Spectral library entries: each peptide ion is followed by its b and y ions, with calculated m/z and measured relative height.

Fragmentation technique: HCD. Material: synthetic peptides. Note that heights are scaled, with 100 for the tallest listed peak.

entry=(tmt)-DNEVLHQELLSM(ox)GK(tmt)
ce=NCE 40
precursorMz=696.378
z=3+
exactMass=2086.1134
Mass,RA,assignment
334.186,2.0,y4++
345.197,10.0,b1+
376.276,17.0,y1+
433.297,45.0,y2+
459.240,7.0,b2+
469.251,38.0,b6++
533.280,49.0,b7++
580.333,7.0,y3+
588.283,72.0,b3+
597.801,59.0,b8++
644.350,1.0,y9++
654.343,11.0,b9++
667.365,19.0,y4+
687.351,90.0,b4+
754.401,1.0,b11++
780.449,8.0,y5+
800.435,100.0,b5+
893.533,3.0,y6+
937.494,12.0,b6+
1022.575,2.0,y7+
1194.595,1.0,b8+

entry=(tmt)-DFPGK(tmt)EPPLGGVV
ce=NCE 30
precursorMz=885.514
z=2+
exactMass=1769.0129
Mass,RA,assignment
217.155,2.0,y2+
345.197,73.0,b1+
492.266,45.0,b2+
541.334,10.0,y6+
566.824,96.0,b6++
589.318,4.0,b3+
615.350,57.0,b7++
638.387,100.0,y7+
639.885,7.0,y11++
646.340,3.0,b4+
663.877,11.0,b8++
713.419,3.0,y12++
720.419,68.0,b9++
748.929,39.0,b10++
767.430,2.0,y8+
777.440,81.0,b11++
826.974,81.0,b12++
1003.598,9.0,b5+
1124.688,2.0,y9+
1132.640,33.0,b6+
1181.709,3.0,y10+
1229.693,1.0,b7+
1278.762,16.0,y11+
1425.830,8.0,y12+
1496.851,1.0,b10+

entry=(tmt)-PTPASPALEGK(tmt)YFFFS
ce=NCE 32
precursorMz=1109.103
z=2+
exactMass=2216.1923
Mass,RA,assignment
428.271,100.0,b2+
596.361,30.0,b4+
683.393,55.0,b5+
754.448,61.0,b11++
835.980,64.0,b12++
851.482,8.0,b7+
909.514,79.0,b13++
964.567,10.0,b8+
983.048,88.0,b14++
1056.582,78.0,b15++
1067.576,4.0,y6+
1093.609,21.0,b9+
1124.598,27.0,y7+
1253.640,7.0,y8+
1366.724,5.0,y9+
1534.814,15.0,y11+
1621.846,4.0,y12+
1789.936,9.0,y14+

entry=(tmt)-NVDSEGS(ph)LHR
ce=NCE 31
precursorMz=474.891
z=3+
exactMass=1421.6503
Mass,RA,assignment
156.593,6.0,y2++
175.119,43.0,y1+
213.135,3.0,y3++
312.178,27.0,y2+
344.213,62.0,b1+
425.262,10.0,y3+
443.282,76.0,b2+
558.308,100.0,b3+
645.341,43.0,b4+
774.383,8.0,b5+
831.405,3.0,b6+

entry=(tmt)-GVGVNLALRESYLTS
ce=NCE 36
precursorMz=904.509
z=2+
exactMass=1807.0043
Mass,RA,assignment
207.098,27.0,y2+
287.192,89.0,b1+
320.182,3.0,y3+
386.260,75.0,b2+
443.282,59.0,b3+
542.350,46.0,b4+
555.353,50.0,b9++
619.875,27.0,b10++
656.393,85.0,b5+
663.391,46.0,b11++
744.922,96.0,b12++
769.477,61.0,b6+
801.464,96.0,b13++
840.514,100.0,b7+
851.988,95.0,b14++
855.421,18.0,y7+
953.598,42.0,b8+
968.505,12.0,y8+
1039.542,26.0,y9+
1152.626,20.0,y10+
1266.669,29.0,y11+
1325.774,3.0,b11+
1365.737,9.0,y12+
1422.759,39.0,y13+
1521.827,12.0,y14+

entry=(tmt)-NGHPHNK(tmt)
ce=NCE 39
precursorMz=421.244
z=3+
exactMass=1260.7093
Mass,RA,assignment
269.650,7.0,b3++
314.192,72.0,y3++
318.177,2.0,b4++
344.213,21.0,b1+
362.719,17.0,y4++
376.276,36.0,y1+
386.706,3.0,b5++
401.235,60.0,b2+
443.728,2.0,b6++
490.319,100.0,y2+
538.294,62.0,b3+
627.378,20.0,y3+
635.346,2.0,b4+
724.430,8.0,y4+

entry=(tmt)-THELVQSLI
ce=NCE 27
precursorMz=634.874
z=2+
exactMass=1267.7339
Mass,RA,assignment
132.102,1.8,y1+
245.186,7.3,y2+
332.218,3.6,y3+
355.705,18.2,b4++
405.240,29.1,b5++
460.277,9.1,y4+
468.277,1.8,b2+
469.269,80.0,b6++
469.769,29.1,y8++
512.785,100.0,b7++
569.327,12.7,b8++
597.319,7.3,b3+
710.403,20.0,b4+
809.472,40.0,b5+
937.530,16.4,b6+
938.531,5.5,y8+
1024.562,5.5,b7+
1137.646,1.8,b8+

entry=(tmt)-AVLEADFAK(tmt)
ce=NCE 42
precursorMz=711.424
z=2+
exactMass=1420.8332
Mass,RA,assignment
301.207,100.0,b1+
376.276,39.0,y1+
400.276,42.0,b2+
447.313,12.0,y2+
513.360,15.0,b3+
594.381,17.0,y3+
642.402,14.0,b4+
709.408,4.0,y4+
713.440,4.0,b5+
780.445,5.0,y5+
828.466,16.0,b6+
909.488,4.0,y6+
975.535,3.0,b7+
1022.572,3.0,y7+
1046.572,2.0,b8+

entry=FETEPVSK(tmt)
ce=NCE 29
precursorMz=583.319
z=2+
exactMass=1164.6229
Mass,RA,assignment
277.118,22.0,b2+
330.218,46.0,y4++
376.276,19.0,y1+
378.166,14.0,b3+
463.308,20.0,y2+
507.209,4.0,b4+
562.376,3.0,y3+
659.429,100.0,y4+
788.472,4.0,y5+
889.519,14.0,y6+